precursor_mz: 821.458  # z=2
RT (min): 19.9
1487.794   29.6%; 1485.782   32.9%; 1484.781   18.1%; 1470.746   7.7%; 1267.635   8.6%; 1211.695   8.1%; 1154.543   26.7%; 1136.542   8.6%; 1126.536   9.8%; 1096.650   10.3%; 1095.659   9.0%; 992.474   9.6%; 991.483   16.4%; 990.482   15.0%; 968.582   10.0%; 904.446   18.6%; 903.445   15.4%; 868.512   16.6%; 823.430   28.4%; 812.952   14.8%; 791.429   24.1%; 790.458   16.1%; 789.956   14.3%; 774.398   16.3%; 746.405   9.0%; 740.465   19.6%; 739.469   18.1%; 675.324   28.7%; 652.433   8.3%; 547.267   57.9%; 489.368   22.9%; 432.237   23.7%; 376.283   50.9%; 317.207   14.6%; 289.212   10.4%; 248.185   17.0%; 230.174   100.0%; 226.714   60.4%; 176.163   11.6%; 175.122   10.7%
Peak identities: y(1) +K(+229.16) = 376.28, y(2) +I = 489.37, y(3) +Y = 652.43, y(4) +S = 739.47, y(5) +E = 868.51, b(1) +(+229.16)-S = 317.21, b(2) +D = 432.24, b(3) +D = 547.27, b(4) +Q = 675.32, b(5) +V = 774.40, b(6) +E = 903.45, b(7) +S = 990.48, a(1) = 289.21, a(5) = 746.41, p-NH3²⁺ = 812.95, whole tag = 230.17, b(7) 13C = 991.48, b(7) 13C2 = 992.47
Top hit: (+229.16)-SDDQVESYIK(+229.16), very strong
PTMs: a TMT 6/10/11-plex tag on the N-terminus and a TMT 6/10/11-plex tag on K10; Cleavages seen: 9 of 9; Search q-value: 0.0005; Observed mass: 1640.901 Da; Residues the ladder does not order: none

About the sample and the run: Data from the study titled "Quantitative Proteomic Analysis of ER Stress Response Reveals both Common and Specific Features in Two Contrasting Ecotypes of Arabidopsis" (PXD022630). organism=Arabidopsis thaliana. Proteins were proteolysed with trypsin. Spectra were acquired by HCD fragmentation; the instrument was Q Exactive.